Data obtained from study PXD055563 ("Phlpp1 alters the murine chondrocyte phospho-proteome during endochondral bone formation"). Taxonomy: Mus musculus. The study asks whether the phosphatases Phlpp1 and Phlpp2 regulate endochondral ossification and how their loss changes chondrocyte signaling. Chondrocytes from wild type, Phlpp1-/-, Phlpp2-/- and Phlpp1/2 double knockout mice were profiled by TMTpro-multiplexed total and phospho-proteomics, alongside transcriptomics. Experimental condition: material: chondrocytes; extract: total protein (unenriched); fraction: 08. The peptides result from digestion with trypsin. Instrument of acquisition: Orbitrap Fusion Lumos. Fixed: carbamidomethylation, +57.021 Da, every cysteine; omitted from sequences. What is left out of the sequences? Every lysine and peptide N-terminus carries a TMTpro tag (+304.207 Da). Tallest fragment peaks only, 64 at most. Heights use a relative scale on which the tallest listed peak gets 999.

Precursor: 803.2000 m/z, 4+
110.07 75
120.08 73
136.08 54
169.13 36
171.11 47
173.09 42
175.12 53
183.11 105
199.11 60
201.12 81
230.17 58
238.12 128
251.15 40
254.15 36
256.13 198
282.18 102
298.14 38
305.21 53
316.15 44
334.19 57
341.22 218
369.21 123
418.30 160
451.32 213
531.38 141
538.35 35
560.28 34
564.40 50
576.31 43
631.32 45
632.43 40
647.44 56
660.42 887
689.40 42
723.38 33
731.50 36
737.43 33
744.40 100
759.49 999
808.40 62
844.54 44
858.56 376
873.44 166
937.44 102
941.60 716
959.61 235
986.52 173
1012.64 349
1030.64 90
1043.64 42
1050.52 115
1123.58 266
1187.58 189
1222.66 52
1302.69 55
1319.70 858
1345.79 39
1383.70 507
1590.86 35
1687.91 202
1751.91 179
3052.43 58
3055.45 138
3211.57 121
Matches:
- LLEVVTAISDIPTGIPVHLELASM[+15.9949]TNR - 99%
Chemical formula: C136[13C]7H242N34[15N]2O44S | Precursor mass error: +0.2 ppm | Matched intensity: 85% | Bond coverage: 15 of 26 | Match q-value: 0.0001 | Source protein: ADP-dependent glucokinase (Adpgk, Q8VDL4) | Protein's organism: Mus musculus | Precursor neutral mass: 3208.771 Da | Residues the ladder does not order: I8-D10, P12-I15, P16-V17, L21-N26
Interpreted peaks:
110.07	imm. H
171.11	int(GI)
173.09	int(TA)
175.12	y(1)
183.11	int(VT-H2O)
199.11	int(PT)
201.12	int(VT)
238.12	int(PTG-H2O)
251.15	int(HL)
256.13	int(PTG)
298.14	int(ISD-H2O)
305.21	whole tag
316.15	int(ISD)
334.19	int(PVH)
369.21	int(IPTG)
418.30	b(1)
531.38	b(2)
560.28	y(5)-CH4SO
576.31	int(PVHLE)
631.32	y(6)-CH4SO
632.43	a(3)
660.42	b(3)
689.40	int(PVHLEL)
731.50	a(4)
744.40	y(7)-CH4SO
759.49	b(4)
808.40	y(7)
858.56	b(5)
873.44	y(8)-CH4SO
937.44	y(8)
941.60	b(6)-H2O
959.61	b(6)
986.52	y(9)-CH4SO
1012.64	b(7)-H2O
1030.64	b(7)
1050.52	y(9)
1123.58	y(10)-CH4SO
1187.58	y(10)
1222.66	y(11)-CH4SO
1319.70	y(12)-CH4SO
1345.79	b(10)
1383.70	y(12)
1590.86	y(15)-CH4SO
1687.91	y(16)-CH4SO
1751.91	y(16)